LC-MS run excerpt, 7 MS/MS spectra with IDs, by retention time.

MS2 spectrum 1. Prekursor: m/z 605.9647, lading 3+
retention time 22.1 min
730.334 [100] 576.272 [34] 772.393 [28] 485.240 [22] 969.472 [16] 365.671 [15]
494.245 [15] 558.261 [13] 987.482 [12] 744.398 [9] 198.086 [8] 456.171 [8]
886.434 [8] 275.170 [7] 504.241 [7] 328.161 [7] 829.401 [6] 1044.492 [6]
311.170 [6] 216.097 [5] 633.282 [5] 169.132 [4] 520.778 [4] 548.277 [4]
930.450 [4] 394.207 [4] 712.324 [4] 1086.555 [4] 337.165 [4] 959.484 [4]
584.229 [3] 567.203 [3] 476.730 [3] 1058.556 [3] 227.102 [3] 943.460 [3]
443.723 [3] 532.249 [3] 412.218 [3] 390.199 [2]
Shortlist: {"RSGSSTPVNTVPENDGAK": "almost certain, 99%"}
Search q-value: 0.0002
Measured neutral mass: 1814.872 Da
Residues whose order the peaks leave open: R1-T6, G16-K18
What each peak is:
y7+ 730.33
b6+ 576.27
b8+ 772.39
b10-H2O++ 485.24
b10-H2O+ 969.47
y7++ 365.67
b10++ 494.25
b6-H2O+ 558.26
b10+ 987.48
a8+ 744.40
NT-H2O internal 198.09
PEND internal 456.17
b9+ 886.43
y3+ 275.17
y5+ 504.24
b7-H2O++ 328.16
y8+ 829.40
y10+ 1044.49
PVN internal 311.17
NT internal 216.10
y6+ 633.28
a6+ 548.28
y9+ 930.45
y7-H2O+ 712.32
b11+ 1086.56
b7++ 337.17
a10+ 959.48
PENDGA internal 584.23
a11+ 1058.56
PE internal 227.10
b9++ 443.72
TPVN internal 412.22
y4+ 390.20

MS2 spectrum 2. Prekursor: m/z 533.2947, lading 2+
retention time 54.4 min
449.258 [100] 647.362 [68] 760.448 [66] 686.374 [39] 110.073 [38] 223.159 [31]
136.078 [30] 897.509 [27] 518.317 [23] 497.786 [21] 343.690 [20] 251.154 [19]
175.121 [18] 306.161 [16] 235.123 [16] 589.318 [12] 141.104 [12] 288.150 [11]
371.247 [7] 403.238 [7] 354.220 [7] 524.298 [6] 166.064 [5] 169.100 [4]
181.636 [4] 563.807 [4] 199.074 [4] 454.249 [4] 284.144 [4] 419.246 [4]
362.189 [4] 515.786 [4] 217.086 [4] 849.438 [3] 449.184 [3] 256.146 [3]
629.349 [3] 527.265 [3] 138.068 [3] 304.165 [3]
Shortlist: {"APHIEFPVR": "almost certain, 99%"}
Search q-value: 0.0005
Measured neutral mass: 1064.575 Da
Residues whose order the peaks leave open: P7-V8
What each peak is:
y7++ 449.26
y5+ 647.36
y6+ 760.45
imm H 110.07
HI-CO internal 223.16
y7+ 897.51
y4+ 518.32
y8++ 497.79
HI internal 251.15
y1+ 175.12
b3+ 306.16
PH internal 235.12
a2+ 141.10
b3-H2O+ 288.15
y3+ 371.25
y3-NH3+ 354.22
p-H2O++ 524.30
b2+ 169.10
b4+ 419.25
y5-H2O+ 629.35
Apparently also in the isolation window: ESYPWVER, 2+, precursor 533.25. Ions: b2+ 217.09, y2+ 304.17, y3+ 403.24, y4+ 589.32, y5+ 686.37, y6+ 849.44

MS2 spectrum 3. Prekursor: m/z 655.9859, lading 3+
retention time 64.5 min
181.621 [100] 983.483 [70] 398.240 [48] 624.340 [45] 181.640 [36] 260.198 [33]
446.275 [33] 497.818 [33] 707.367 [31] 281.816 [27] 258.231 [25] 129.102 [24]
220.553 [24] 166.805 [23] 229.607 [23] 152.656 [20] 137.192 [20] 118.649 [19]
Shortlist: {"KPATPETEESDSTFWLK": "highly likely, 90%"}
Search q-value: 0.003
Measured neutral mass: 1964.936 Da
Residues whose order the peaks leave open: K1-T4, P5-E6, T7-E9, S10-F14, L16-K17
What each peak is:
b9+ 983.48
b4+ 398.24
b6+ 624.34
y2+ 260.20
y3+ 446.28
b7-H2O+ 707.37
y1-H2O+ 129.10

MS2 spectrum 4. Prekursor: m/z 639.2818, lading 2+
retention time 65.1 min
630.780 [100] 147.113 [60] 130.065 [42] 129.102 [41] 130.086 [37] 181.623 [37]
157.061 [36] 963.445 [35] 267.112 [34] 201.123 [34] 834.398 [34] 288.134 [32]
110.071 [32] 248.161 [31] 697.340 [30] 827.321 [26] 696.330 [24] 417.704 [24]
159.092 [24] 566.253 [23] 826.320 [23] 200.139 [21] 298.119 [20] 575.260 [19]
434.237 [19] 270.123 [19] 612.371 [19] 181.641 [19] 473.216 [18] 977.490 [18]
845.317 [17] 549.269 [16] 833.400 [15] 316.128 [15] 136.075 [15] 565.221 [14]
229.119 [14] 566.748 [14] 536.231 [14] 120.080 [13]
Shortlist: {"EWEHFDWTK": "almost certain, 99%"}
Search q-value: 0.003
Measured neutral mass: 1276.549 Da
Residues whose order the peaks leave open: E1-W2
What each peak is:
p-NH3++ 630.78
y1+ 147.11
y1-H2O+ 129.10
y1-NH3+ 130.09
a2+ 288.13
imm H 110.07
y2+ 248.16
y5+ 696.33
imm W 159.09
y8-NH3++ 566.25
b6-H2O+ 826.32
b2-H2O+ 298.12
y3+ 434.24
y7-NH3++ 473.22
y4+ 549.27
y6+ 833.40
b2+ 316.13
imm F 120.08

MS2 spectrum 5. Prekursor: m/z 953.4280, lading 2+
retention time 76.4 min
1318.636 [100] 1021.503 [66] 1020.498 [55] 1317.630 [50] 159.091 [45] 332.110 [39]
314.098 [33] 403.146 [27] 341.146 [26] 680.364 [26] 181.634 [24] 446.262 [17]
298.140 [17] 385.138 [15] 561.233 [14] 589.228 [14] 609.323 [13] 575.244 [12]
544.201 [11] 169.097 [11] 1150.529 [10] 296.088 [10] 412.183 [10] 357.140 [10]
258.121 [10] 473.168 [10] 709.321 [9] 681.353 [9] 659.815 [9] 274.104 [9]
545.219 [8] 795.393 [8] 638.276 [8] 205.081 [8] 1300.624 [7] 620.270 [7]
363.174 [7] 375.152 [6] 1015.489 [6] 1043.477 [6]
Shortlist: {"ESDAWPAEPQDAYGLEK": "almost certain, 99%"}
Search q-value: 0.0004
Measured neutral mass: 1904.841 Da
Residues whose order the peaks leave open: E1-D3, P6-E8, P9-Q10, G14-K17
What each peak is:
y9+ M+1 1021.50
y9+ 1020.50
y12+ 1317.63
imm W 159.09
b3+ 332.11
b3-H2O+ 314.10
b4+ 403.15
PQD internal 341.15
y6+ 680.36
y4+ 446.26
PAE internal 298.14
b4-H2O+ 385.14
a5+ 561.23
b5+ 589.23
y5+ 609.32
PQDAY internal 575.24
PA internal 169.10
PQDA internal 412.18
SDA internal 274.10
y7+ 795.39
PAEPQD internal 638.28
y12-NH3+ 1300.62
a4+ 375.15

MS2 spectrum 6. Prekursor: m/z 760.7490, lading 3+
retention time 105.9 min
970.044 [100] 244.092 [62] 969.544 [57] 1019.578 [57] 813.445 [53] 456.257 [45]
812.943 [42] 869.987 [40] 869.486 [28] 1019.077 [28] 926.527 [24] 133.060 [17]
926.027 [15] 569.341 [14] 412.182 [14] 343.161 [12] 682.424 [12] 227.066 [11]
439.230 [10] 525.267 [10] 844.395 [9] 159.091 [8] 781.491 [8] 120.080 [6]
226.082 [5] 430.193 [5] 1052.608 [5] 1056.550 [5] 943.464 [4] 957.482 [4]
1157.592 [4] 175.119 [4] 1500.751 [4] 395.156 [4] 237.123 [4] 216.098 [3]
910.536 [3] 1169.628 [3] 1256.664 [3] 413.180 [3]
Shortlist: {"DQVSIIPFRGDAAEVLLPPSR": "almost certain, 99%"}
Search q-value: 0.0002
Measured neutral mass: 2279.225 Da
Residues whose order the peaks leave open: D1-Q2, P7-D11, P18-S20
What each peak is:
y18++ M+1 970.04
b2+ 244.09
y18++ 969.54
y19++ M+1 1019.58
y15++ M+1 813.45
y4+ 456.26
y15++ 812.94
y16++ M+1 869.99
y16++ 869.49
y19++ 1019.08
y17++ M+1 926.53
y17++ 926.03
y5+ 569.34
b4-H2O+ 412.18
b3+ 343.16
y6+ 682.42
b2-NH3+ 227.07
y4-NH3+ 439.23
b5-H2O+ 525.27
y7+ 781.49
imm F 120.08
b2-H2O+ 226.08
b4+ 430.19
y10+ 1052.61
y1+ 175.12
a2+ 216.10
y8+ 910.54

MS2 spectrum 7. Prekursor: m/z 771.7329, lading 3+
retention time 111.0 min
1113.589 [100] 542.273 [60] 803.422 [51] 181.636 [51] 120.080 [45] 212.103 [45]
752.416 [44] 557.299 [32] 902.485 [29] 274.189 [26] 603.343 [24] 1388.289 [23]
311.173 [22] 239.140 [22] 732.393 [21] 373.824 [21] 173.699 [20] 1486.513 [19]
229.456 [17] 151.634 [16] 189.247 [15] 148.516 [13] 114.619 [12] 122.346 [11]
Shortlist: {"LHSGFPLVDSFPNVAELSEVR": "highly likely, 90%"}
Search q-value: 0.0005
Measured neutral mass: 2312.177 Da
Residues whose order the peaks leave open: L1-F5, P6-L7, V8-F11, P12-N13, L17-E19, V20-R21
What each peak is:
y10+ 1113.59
b5+ 542.27
y7+ 803.42
imm F 120.08
PN internal 212.10
b7+ 752.42
y10++ 557.30
y8+ 902.49
y2+ 274.19
y5+ 603.34
PNV internal 311.17
y6+ 732.39

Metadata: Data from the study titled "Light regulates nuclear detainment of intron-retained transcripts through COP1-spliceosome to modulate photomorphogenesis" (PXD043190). Source species: Arabidopsis thaliana. Conditions of this sample: genotype: DCS3 overexpression (HA tag); treatment: immunoprecipitation bait DCS3 (HA tag). Digestion of the proteins employed trypsin. Mass spectrometer: Orbitrap Fusion. Fragmentation method: HCD.